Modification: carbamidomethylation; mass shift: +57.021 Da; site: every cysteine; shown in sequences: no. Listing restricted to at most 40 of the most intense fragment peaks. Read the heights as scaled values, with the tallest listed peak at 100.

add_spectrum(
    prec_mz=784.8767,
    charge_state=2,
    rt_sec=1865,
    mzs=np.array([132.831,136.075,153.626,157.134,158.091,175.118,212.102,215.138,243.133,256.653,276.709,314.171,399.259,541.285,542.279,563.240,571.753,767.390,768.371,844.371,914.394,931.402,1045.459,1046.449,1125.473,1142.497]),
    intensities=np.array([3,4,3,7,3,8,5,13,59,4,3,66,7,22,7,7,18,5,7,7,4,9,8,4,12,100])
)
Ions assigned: [(175.118, "y1 +R"), (541.285, "y4 +HTQ"), (844.371, "y7 +GMD"), (931.402, "y8 +S"), (1142.497, "y10 +PN"), (571.753, "y10^2"), (243.133, "b2 +LE"), (314.171, "b3 +A"), (158.091, "y1-NH3"), (1125.473, "y10-NH3"), (563.240, "y10-NH3^2"), (215.138, "a2"), (212.102, "internal PN")]
Putative peptide: LEAIPNSGMDHTQR (0.99)
Elemental formula: C64H105N21O23S
Bonds covered: 7 of 13
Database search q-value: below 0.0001
From protein: Choline transporter-like protein 1 (SLC44A1, Q8WWI5)
Location: 76-89
Order taken from the database: L1-E2, P5-N6, G8-D10, H11-Q13

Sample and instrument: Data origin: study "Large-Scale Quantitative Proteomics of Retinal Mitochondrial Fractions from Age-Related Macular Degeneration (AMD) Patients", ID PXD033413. Taxon: Homo sapiens. Sample conditions: material: retinal pigment epithelium, organelle-enriched fraction; clinical group: early AMD (Minnesota Grading System stage 2). Proteolysis was carried out with trypsin. The measurements were made on Orbitrap Fusion Lumos.